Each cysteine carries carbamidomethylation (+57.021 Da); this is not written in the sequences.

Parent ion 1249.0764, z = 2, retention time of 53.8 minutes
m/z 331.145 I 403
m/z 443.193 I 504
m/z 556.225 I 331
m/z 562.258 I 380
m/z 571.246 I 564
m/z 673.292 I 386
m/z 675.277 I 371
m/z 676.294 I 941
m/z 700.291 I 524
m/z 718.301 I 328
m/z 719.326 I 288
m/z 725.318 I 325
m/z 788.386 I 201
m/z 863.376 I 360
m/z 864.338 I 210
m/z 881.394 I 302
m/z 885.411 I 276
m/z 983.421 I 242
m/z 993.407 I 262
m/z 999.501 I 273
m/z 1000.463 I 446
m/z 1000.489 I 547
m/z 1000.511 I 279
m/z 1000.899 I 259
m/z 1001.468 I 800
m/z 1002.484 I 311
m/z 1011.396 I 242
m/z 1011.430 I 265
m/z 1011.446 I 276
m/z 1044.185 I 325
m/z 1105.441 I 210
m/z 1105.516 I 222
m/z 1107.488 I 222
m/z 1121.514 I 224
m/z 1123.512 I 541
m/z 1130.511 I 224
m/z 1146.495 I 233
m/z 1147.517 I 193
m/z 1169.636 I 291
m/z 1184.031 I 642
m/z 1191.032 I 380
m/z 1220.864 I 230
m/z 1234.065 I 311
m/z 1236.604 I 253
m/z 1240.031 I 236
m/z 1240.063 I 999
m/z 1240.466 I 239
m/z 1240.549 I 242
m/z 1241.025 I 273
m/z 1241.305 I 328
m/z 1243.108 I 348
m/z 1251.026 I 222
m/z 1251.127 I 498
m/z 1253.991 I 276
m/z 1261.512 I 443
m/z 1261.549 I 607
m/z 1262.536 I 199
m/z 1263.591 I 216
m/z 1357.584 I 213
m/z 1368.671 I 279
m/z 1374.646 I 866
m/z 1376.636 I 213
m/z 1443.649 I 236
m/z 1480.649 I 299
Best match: EQQNAFYEILNM[Oxidation]PNLNEEQ[Deamidated]R (medium, 65%); EQQNAFYEILNM[Oxidation]PNLN[Deamidated]EEQR (very low, 15%)
Localization is not certain.
Precursor neutral mass: 2496.138 Da
Ion assignments under the best match: 562.258 y4; 571.246 b5; 676.294 y5; 863.376 b7-H2O; 864.338 b7-NH3; 881.394 b7; 885.411 y7-H2O; 993.407 b8-NH3; 1000.463 y8; 1105.516 b9-H2O; 1123.512 b9; 1147.517 y9; 1236.604 b10; 1240.063 prec-H2O^2; 1240.549 prec-NH3^2; 1261.549 y10; 1357.584 y11-NH3; 1374.646 y11; 1480.649 b12-NH3

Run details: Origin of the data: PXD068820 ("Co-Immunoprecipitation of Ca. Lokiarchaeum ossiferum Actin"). The sample comes from Candidatus Lokiarchaeum ossiferum. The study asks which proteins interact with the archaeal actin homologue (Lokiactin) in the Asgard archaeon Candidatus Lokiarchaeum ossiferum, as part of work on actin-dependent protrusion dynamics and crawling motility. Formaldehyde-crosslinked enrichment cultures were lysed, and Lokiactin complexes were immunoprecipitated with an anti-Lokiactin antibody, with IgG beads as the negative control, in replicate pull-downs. Experimental condition: material: formaldehyde-crosslinked cell lysate; treatment: anti-Lokiactin antibody pull-down; extract: immunoprecipitation, on-bead digest. The peptides come from proteins digested with trypsin. Measurements were performed with timsTOF HT as the instrument.